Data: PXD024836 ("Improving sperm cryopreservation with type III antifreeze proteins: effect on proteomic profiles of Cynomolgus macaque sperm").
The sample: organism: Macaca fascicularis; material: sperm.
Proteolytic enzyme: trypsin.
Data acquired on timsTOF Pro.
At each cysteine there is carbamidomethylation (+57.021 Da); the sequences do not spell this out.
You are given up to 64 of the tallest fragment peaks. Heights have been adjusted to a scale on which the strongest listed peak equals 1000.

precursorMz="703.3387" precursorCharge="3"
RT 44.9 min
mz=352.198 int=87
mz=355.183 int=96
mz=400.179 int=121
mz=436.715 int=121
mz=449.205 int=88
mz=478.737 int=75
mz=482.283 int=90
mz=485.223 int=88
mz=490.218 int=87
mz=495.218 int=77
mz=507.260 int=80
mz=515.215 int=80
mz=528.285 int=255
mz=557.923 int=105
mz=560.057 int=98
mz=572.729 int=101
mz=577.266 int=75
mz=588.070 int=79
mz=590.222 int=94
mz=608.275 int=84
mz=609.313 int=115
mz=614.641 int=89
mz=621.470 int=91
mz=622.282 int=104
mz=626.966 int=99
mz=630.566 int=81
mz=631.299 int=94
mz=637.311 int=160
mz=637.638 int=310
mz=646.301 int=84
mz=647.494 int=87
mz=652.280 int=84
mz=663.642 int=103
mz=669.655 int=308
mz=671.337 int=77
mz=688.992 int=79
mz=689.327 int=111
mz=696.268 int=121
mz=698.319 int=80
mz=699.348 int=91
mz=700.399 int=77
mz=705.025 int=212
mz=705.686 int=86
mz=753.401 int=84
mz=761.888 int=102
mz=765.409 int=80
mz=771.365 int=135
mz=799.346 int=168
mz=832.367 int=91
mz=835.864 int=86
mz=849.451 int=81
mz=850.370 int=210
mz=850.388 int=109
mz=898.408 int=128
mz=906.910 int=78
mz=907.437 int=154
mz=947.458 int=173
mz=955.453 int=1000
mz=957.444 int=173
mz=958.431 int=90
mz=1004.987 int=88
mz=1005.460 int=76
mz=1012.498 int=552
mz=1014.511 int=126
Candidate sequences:
- TPPISCGHFVGPGCLPHFK: fairly high
Elemental formula: C96H142N26O24S2; Calculated monoisotopic mass: 2107.0132 Da; Intensity explained: 33%; Cleavages seen: 7 of 18; Neutral mass: 2106.994 Da
Fragment matches:
b9-H2O++ 490.218
y4 528.285
b11++ 577.266
internal-PISCGH 652.280
y18+++ 669.655
b8-H2O 832.367
b8 850.388
y16-NH3++ 898.408
y16++ 906.910
y17++ 955.453
y9 1012.498